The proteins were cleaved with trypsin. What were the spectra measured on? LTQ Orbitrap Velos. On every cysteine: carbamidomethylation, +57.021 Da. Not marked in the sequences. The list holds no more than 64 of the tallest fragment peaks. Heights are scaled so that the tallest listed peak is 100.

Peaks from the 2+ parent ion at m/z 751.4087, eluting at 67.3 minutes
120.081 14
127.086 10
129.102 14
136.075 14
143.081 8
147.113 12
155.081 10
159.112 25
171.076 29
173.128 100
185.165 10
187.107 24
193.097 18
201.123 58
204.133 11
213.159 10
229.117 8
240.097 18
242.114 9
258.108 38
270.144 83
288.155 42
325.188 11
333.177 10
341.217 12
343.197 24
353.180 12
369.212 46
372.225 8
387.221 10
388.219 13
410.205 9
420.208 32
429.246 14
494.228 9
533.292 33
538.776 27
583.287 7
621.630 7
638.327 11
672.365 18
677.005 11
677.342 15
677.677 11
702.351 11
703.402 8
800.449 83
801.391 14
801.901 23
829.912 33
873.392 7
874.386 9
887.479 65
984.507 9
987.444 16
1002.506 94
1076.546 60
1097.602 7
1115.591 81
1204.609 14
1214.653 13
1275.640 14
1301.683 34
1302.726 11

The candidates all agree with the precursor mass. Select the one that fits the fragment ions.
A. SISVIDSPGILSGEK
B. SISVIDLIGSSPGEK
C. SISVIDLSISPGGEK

Selected: A, SISVIDSPGILSGEK.

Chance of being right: 0.99
Peak identities:
147.113,y_1 +K
333.177,y_3 +GE
420.208,y_4 +S
533.292,y_5 +L
703.402,y_7 +GI
800.449,y_8 +P
887.479,y_9 +S
1002.506,y_10 +D
1115.591,y_11 +I
1214.653,y_12 +V
1301.683,y_13 +S
201.123,b_2 +SI
288.155,b_3 +S
387.221,b_4 +V
129.102,y_1-H2O
343.197,y_7-H2O²⁺
270.144,b_3-H2O
369.212,b_4-H2O
173.128,a_2
127.086,PG-CO internal
155.081,PG internal
159.112,SV-CO internal
185.165,VI-CO internal
187.107,SV internal
213.159,VI internal
229.117,ID internal
242.114,SPG internal